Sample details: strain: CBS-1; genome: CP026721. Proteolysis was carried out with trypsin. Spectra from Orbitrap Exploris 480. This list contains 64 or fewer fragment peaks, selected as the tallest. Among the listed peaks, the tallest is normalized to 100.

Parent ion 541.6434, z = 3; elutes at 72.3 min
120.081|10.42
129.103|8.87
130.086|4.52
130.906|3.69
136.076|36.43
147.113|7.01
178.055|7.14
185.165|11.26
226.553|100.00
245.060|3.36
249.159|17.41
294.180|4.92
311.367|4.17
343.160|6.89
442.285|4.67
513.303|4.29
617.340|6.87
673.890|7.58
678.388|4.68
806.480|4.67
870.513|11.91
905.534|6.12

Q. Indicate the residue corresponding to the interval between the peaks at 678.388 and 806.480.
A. They sit 128.092 apart, and that matches lysine (K) (residue mass 128.095).

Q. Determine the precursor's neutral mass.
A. With 1.00728 as the proton mass, (m/z − 1.00728) × 3 = 1621.908 Da.

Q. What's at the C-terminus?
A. Lysine, written K.

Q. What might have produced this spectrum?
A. YIINDVVKGEVVFK
ID confidence: almost certain

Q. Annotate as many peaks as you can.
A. y1 at 147.113, y2 at 294.180, y6 at 678.388, y7 at 806.480, y8 at 905.534, y11^2 at 617.340, y12^2 at 673.890, y1-H2O at 129.103, y1-NH3 at 130.086, a2 at 249.159, int(IND) at 343.160, imm F at 120.081, imm Y at 136.076

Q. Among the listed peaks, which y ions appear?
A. y1, y2, y6, y7, y8, y11 and y12.